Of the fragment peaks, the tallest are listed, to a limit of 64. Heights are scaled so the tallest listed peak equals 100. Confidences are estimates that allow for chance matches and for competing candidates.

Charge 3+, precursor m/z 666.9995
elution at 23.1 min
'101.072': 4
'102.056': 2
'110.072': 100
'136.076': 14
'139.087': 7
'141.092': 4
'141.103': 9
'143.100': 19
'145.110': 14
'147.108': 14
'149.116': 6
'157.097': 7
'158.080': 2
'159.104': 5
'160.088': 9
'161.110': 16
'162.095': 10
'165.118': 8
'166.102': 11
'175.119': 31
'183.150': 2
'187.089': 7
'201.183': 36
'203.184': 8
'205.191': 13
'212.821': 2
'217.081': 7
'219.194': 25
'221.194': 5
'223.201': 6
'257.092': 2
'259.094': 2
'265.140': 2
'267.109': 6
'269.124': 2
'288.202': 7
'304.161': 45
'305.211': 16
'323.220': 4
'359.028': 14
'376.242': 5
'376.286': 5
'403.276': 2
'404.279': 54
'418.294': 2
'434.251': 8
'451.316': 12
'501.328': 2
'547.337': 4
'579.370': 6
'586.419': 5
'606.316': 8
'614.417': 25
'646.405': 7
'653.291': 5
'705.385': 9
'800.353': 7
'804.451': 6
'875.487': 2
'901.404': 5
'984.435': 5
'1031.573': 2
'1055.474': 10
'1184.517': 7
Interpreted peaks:
ion	m/z
y(1) +R	175.119
y(2) +E	304.161
y(5) +AYD	653.291
y(6) +F	800.353
y(7) +T	901.404
b(1) +(itraq8)-V	404.279
b(2) +P	501.328
b(3) +L	614.417
b(4)²⁺ +H	376.242
y(8)-CH4SO	984.435
y(9)-CH4SO	1055.474
y(10)-CH4SO	1184.517
a(1)	376.286
a(3)	586.419
internal-HE	267.109
imm(E)	102.056
imm(H)	110.072
imm(Y)	136.076
whole tag	305.211
Top candidate: (itraq8)-VPLHEAM(ox)TFAYDER (confidence 0.99)
Theoretical neutral mass: 1997.9824 Da
Mass error: -2.8 ppm
Share of listed intensity explained: 50%
Bond coverage: 9 of 13
Protein match: Uridine diphosphate glucose pyrophosphatase NUDT14 (A0A3Q1EIV4)
Protein positions: 187-200
Residues whose order the peaks leave open: E5-M7, A10-D12

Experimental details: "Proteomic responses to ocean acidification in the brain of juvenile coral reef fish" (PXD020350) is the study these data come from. Sample source (organism): Acanthochromis polyacanthus. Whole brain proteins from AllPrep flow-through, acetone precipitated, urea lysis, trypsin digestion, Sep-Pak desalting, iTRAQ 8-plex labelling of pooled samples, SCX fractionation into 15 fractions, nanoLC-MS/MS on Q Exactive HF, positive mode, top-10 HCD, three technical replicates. Conditions of this sample: material: whole brain; time: juvenile, 5 weeks old; extract: protein, tryptic peptides, SCX fractionated; mixed channels: control and elevated CO2 (short-term, long-term, inter-generational) for sensitive and tolerant parental phenotypes. Protease used: trypsin. Source instrument: Q Exactive HF.